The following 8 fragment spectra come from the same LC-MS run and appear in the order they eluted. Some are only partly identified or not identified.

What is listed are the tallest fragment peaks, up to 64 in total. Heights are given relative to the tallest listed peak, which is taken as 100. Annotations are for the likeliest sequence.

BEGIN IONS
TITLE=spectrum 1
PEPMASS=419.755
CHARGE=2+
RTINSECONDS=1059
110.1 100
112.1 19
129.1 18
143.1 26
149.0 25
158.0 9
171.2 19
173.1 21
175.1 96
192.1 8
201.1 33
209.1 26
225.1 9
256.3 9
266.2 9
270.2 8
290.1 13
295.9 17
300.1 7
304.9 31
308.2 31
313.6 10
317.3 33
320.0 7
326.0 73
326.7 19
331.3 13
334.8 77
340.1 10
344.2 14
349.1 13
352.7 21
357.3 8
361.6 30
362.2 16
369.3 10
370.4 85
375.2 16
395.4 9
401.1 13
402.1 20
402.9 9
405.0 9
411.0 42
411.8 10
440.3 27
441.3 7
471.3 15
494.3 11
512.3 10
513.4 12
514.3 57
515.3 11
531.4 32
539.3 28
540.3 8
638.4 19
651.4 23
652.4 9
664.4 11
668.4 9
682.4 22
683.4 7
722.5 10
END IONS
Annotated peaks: no assignments
Proposed peptide: not identified

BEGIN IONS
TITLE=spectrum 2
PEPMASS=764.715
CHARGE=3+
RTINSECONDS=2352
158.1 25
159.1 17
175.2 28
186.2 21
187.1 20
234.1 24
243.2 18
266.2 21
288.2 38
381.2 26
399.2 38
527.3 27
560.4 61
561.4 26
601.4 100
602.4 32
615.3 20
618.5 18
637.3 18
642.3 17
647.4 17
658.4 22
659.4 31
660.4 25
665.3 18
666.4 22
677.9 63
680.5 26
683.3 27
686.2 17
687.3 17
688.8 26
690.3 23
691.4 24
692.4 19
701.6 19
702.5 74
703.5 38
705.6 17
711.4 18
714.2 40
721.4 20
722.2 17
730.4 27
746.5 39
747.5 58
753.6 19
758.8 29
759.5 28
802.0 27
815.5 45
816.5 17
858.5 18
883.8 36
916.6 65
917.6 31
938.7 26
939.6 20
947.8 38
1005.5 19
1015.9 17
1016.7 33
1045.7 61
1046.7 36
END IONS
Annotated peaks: no assignments
Proposed peptide: no confident match

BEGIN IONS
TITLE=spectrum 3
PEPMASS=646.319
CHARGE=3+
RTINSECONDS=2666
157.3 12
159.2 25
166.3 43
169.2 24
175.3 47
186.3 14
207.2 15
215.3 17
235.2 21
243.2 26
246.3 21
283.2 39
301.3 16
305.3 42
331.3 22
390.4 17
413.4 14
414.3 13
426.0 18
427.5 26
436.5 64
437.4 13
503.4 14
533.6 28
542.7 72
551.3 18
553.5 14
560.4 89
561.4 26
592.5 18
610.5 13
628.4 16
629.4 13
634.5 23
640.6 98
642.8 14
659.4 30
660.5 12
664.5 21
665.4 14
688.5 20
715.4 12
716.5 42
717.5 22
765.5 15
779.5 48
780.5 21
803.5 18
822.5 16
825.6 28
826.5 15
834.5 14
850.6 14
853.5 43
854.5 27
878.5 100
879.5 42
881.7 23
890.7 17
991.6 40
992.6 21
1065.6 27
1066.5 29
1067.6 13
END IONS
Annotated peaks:
| m/z | ion |
|---|---|
| 175.3 | y1 +R |
| 331.3 | y2 +R |
| 166.3 | y2^2+ |
| 305.3 | y4^2+ +YD |
| 436.5 | y6^2+ +FD |
| 542.7 | y8^2+ +PD |
| 890.7 | y13^2+ |
| 553.5 | b4 |
| 716.5 | b5 +Y |
| 853.5 | b6 +H |
| 427.5 | b6^2+ |
| 1065.6 | b8 +PD |
| 664.5 | b10^2+ +FD |
| 803.5 | b12^2+ +YD |
| 533.6 | b8^2+ or y8-H2O^2+ |
| 881.7 | b13^2+ or y13-H2O^2+ |
| 159.2 | imm. W |
| 717.5 | b5 13C |
| 854.5 | b6 13C |
Proposed peptide: RLPWYHPDFDYDRR as its M+1 isotope
Est. probability: 99%
Other candidates: nothing close
Theoretical neutral mass: 1934.9176 Da | Bond coverage: 8 of 13

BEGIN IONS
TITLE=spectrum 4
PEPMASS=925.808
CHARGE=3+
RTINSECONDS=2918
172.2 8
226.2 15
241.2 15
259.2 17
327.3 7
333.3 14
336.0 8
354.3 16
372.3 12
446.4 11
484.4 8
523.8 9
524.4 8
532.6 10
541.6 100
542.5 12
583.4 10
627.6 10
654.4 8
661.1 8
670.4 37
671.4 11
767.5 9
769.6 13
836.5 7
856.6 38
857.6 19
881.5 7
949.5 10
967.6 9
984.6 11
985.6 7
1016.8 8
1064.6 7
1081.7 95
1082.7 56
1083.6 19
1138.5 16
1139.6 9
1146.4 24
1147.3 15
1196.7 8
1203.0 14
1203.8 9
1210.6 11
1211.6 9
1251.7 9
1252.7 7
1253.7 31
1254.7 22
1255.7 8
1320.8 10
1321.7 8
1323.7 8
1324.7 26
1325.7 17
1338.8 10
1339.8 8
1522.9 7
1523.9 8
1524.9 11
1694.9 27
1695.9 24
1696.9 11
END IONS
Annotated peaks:
| m/z | ion |
|---|---|
| 333.3 | y3 +SAR |
| 446.4 | y4 +L |
| 583.4 | y5 +H |
| 670.4 | y6 +S |
| 336.0 | y6^2+ |
| 769.6 | y7 +V |
| 856.6 | y8 +S |
| 984.6 | y9 +Q |
| 1081.7 | y10 +P |
| 541.6 | y10^2+ |
| 1196.7 | y11 +D |
| 1253.7 | y12 +G |
| 627.6 | y12^2+ |
| 1324.7 | y13 +A |
| 1524.9 | y15 +SL |
| 1016.8 | y20^2+ |
| 1146.4 | y23^2+ +GTT |
| 1203.0 | y24^2+ +I |
| 172.2 | b2 +GN |
| 259.2 | b3 +S |
| 372.3 | b4 +L |
| 881.5 | b9 |
| 1138.5 | b12 +GAE |
| 1251.7 | b13 +L |
| 1338.8 | b14 +S |
| 1522.9 | b16 +LA |
| 1694.9 | b18 +GD |
| 967.6 | y9-NH3 |
| 1064.6 | y10-NH3 |
| 241.2 | b3-H2O |
| 354.3 | b4-H2O |
| 524.4 | b6-H2O |
| 1320.8 | b14-H2O |
| 661.1 | b14-H2O^2+ |
| 671.4 | y6 13C |
| 857.6 | y8 13C |
| 985.6 | y9 13C |
| 1082.7 | y10 13C |
| 1139.6 | b12 13C |
| 1252.7 | b13 13C |
| 1254.7 | y12 13C |
| 1321.7 | b14-H2O 13C |
| 1325.7 | y13 13C |
| 1339.8 | b14 13C |
| 1523.9 | b16 13C |
| 1695.9 | b18 13C |
Proposed peptide: GNSLIGTTHGAELSLAGDPQSVSHLSAR
Est. probability: 99%
Other candidates: nothing close
Theoretical neutral mass: 2774.3947 Da | Bond coverage: 20 of 27

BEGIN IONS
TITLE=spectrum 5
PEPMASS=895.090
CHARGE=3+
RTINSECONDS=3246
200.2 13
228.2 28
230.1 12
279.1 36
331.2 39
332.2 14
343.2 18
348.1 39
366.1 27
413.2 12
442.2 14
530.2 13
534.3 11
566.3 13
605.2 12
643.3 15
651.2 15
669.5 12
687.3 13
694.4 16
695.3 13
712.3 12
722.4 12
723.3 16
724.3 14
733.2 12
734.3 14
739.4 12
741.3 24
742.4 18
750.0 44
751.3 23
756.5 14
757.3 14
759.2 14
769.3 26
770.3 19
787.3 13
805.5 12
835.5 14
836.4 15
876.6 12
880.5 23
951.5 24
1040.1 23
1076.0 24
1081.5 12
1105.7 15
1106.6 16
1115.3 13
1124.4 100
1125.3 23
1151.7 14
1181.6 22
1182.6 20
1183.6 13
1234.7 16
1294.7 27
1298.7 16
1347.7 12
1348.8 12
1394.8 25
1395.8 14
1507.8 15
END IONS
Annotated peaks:
| m/z | ion |
|---|---|
| 566.3 | y4 |
| 694.4 | y5 +K |
| 880.5 | y6 +W |
| 951.5 | y7 +A |
| 1151.7 | y9 +TV |
| 669.5 | y10^2+ +W |
| 1394.8 | y11 +G |
| 1507.8 | y12 +L |
| 1040.1 | y19^2+ |
| 1076.0 | y20^2+ +A |
| 1124.4 | y21^2+ +P |
| 750.0 | y21^3+ |
| 279.1 | b2 +YD |
| 366.1 | b3 +S |
| 534.3 | b5 +AP |
| 605.2 | b6 +A |
| 348.1 | b3-H2O |
| 1395.8 | y11 13C |
Proposed peptide: YDSAPATDGS(-h2o)GTALGWTVAWKNNYR
Est. probability: 35%
Other candidates: YDSAPAT(-h2o)DGSGTALGWTVAWKNNYR - 20%; YDSAPATDGSGT(-h2o)ALGWTVAWKNNYR - 20%; YDSAPATD(-h2o)GSGTALGWTVAWKNNYR - 15%
Localization is not certain.

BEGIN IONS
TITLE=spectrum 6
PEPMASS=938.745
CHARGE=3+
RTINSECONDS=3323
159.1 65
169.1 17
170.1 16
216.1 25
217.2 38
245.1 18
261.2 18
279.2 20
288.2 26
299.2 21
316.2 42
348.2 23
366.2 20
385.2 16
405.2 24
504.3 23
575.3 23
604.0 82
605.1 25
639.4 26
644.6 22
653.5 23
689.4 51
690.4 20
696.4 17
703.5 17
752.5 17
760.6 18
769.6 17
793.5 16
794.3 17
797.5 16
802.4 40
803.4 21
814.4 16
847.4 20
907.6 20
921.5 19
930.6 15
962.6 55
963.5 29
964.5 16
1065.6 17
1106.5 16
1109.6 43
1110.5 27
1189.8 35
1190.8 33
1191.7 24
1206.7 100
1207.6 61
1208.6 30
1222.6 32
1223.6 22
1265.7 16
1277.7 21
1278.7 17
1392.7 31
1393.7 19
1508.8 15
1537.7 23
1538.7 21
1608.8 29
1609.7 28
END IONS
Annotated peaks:
| m/z | ion |
|---|---|
| 639.4 | y5 |
| 703.5 | y13^2+ |
| 159.1 | b3^2+ +NDS |
| 921.5 | y9-H2O |
| 802.4 | y15-H2O^2+ |
| 299.2 | b3-H2O |
| 760.6 | y14^2+ or b16-H2O^2+ |
Proposed peptide: NDSGGGDLSLTSSTN(deam)MFTSSGGVEFMGR as its M+2 isotope
Est. probability: 20%
Other candidates: N(deam)DSGGGDLSLTSSTNMFTSSGGVEFMGR as its M+2 isotope - 10%

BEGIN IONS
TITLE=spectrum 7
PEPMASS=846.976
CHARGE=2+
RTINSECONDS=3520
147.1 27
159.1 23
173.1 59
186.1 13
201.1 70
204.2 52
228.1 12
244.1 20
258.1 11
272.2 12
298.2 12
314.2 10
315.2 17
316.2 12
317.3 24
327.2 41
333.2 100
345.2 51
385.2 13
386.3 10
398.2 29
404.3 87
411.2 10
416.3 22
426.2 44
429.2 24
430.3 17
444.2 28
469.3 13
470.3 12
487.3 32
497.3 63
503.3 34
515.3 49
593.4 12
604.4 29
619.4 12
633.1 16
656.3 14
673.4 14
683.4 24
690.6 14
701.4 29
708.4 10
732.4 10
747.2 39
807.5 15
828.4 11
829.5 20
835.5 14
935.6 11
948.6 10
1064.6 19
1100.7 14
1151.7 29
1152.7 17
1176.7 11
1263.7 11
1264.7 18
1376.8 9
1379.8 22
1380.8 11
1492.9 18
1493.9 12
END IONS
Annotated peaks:
| m/z | ion |
|---|---|
| 147.1 | y1 +K |
| 204.2 | y2 +G |
| 317.3 | y3 +I |
| 593.4 | y5 +YL |
| 708.4 | y6 +N(deam) |
| 807.5 | y7 +V |
| 404.3 | y7^2+ |
| 935.6 | y8 +K |
| 1064.6 | y9 +E |
| 1151.7 | y10 +S |
| 1264.7 | y11 +L |
| 633.1 | y11^2+ |
| 1379.8 | y12 +D |
| 690.6 | y12^2+ |
| 1492.9 | y13 +I |
| 747.2 | y13^2+ |
| 201.1 | b2 +TV |
| 314.2 | b3 +I |
| 429.2 | b4 +D |
| 1100.7 | b10 |
| 1263.7 | b11 +Y |
| 1376.8 | b12 +L |
| 186.1 | y2-H2O |
| 411.2 | b4-H2O |
| 173.1 | a2 |
| 1152.7 | y10 13C |
| 1380.8 | y12 13C |
| 1493.9 | y13 13C |
Proposed peptide: TVIDLSEKVN(deam)YLIGK
Est. probability: 99%
Other candidates: nothing close
Theoretical neutral mass: 1691.9346 Da | Bond coverage: 13 of 14

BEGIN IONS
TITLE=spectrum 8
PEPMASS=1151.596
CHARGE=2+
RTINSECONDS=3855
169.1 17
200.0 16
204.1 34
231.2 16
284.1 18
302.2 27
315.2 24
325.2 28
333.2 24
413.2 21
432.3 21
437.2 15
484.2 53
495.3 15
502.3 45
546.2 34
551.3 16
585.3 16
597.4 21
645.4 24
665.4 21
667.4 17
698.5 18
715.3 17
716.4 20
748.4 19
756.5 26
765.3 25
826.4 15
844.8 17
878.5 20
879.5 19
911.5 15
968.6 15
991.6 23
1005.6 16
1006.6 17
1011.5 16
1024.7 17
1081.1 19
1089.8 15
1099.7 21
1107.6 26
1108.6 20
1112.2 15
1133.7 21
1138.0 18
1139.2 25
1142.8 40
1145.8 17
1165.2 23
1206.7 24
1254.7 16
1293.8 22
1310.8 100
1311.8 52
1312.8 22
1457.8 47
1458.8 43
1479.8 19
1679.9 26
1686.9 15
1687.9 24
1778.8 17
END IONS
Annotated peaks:
| m/z | ion |
|---|---|
| 204.1 | y2 +GK |
| 333.2 | y3 +E |
| 432.3 | y4 +V |
| 546.2 | y5 +N |
| 645.4 | y6 +V |
| 1005.6 | y9 +FNV |
| 1310.8 | y12 +PAH |
| 1457.8 | y13 +F |
| 1686.9 | y15 +TQ |
| 1107.6 | y20^2+ |
| 302.2 | b3 +SLT |
| 502.3 | b5 +EA |
| 716.4 | b7 +LT |
| 991.6 | b9 +QF |
| 315.2 | y3-H2O |
| 1293.8 | y12-NH3 |
| 284.1 | b3-H2O |
| 413.2 | b4-H2O |
| 484.2 | b5-H2O |
| 597.4 | b6-H2O |
| 698.5 | b7-H2O |
| 826.4 | b8-H2O |
| 1311.8 | y12 13C |
| 1458.8 | y13 13C |
Proposed peptide: SLTEALTQFPAHFNVVNVEGK as its M+1 isotope
Est. probability: 85%
Other candidates: nothing close
Theoretical neutral mass: 2300.1801 Da | Bond coverage: 13 of 20

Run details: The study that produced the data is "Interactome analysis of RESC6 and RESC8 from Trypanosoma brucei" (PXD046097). Organism: Trypanosoma brucei. The study asks how the organizer protein RESC14 shapes protein interactions within the RNA editing substrate binding complex in Trypanosoma brucei mitochondria. RESC6 and RESC8 were TurboID-tagged in a RESC14 RNAi background, biotinylated mitochondrial proteins were pulled down with streptavidin, and the parental 29-13 cells served as the negative control. Sample details: strain: procyclic form 29-13; material: mitochondrial extract; extract: streptavidin pulldown of biotinylated proteins; genotype: RESC6-TurboID, RESC14 RNAi. Peptides were produced with trypsin as the protease. How were the spectra acquired? On Orbitrap Fusion Lumos, using HCD. Fragment masses are of low resolution, good to about 0.5 m/z.